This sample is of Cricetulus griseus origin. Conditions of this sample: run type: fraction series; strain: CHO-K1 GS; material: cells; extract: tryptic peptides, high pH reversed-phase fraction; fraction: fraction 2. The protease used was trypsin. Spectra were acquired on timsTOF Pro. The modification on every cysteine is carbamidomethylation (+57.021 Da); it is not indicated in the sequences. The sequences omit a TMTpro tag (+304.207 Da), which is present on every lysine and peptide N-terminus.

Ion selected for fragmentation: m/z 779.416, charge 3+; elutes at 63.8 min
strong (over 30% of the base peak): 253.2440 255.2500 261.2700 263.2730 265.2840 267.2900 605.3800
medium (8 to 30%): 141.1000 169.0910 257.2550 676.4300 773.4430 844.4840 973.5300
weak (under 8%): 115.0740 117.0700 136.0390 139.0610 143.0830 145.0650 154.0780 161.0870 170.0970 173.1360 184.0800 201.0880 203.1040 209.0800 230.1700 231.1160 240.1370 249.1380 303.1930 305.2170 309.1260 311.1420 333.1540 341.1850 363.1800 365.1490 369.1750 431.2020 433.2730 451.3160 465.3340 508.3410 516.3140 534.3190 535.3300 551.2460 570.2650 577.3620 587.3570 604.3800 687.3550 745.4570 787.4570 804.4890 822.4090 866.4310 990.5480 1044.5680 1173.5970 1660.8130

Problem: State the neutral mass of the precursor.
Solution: First m/z − 1.00728, then × 3: 2335.226 Da.

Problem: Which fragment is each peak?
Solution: 433.2730: b1, 451.3160: y1, 508.3410: y2, 516.3140: b2-H2O, 534.3190: b2, 577.3620: a3, 587.3570: b3-H2O, 676.4300: y4, 745.4570: a5, 773.4430: b5, 787.4570: y5-NH3, 804.4890: y5, 844.4840: b6, 866.4310: y15++, 973.5300: b7, 1044.5680: b8, 1173.5970: b9, 1660.8130: b14

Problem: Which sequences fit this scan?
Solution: QTAPAAEAEGSTNQAPGK (confident)

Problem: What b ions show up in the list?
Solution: b1, b2, b5, b6, b7, b8, b9 and b14.